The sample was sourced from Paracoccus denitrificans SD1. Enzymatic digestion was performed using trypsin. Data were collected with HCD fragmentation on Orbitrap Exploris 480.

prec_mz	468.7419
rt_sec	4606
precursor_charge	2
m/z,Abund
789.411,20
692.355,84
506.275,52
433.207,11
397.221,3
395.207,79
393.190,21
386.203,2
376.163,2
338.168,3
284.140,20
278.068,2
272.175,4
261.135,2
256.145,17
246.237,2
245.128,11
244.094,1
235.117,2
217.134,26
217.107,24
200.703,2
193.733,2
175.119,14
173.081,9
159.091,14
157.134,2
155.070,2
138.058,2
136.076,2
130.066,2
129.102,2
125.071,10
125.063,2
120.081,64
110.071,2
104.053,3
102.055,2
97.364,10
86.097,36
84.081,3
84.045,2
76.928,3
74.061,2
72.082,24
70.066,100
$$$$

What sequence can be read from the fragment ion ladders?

For precursor m/z 468.7419 and charge 2+: neutral mass 935.469 Da.

The y series is read from the C-terminus and starts from water plus a proton (19.018):
y1 175.119: +156.101 = R
y3 393.190: +218.071 = a gap that may be A + M(+15.99), or M + S (this step gives no order)
y4 506.275: +113.085 = L/I
y5 692.355: +186.080 = W
y6 789.411: +97.056 = P
Between the last y ion and the whole peptide (MH+): 147.07 = F

From these steps alone: FPWL<gap 218.071>R. Read L as L or I.

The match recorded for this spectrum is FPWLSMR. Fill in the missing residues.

SM weighs 218.073, for the gap of 218.071.
The whole peptide comes to 935.469 Da, against 935.469 measured.

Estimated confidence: 0.99
Annotation: y1 at 175.119, y3 at 393.190, y4 at 506.275, y5 at 692.355, y6 at 789.411, y6++ at 395.207, b2 at 245.128, y3-NH3 at 376.163, y5-NH3++ at 338.168, y6-H2O++ at 386.203, a2 at 217.134, int(PW-CO) at 256.145, int(PW) at 284.140, int(PWL) at 397.221, immonium P at 70.066, immonium L/I at 86.097, immonium M at 104.053, immonium F at 120.081, immonium W at 159.091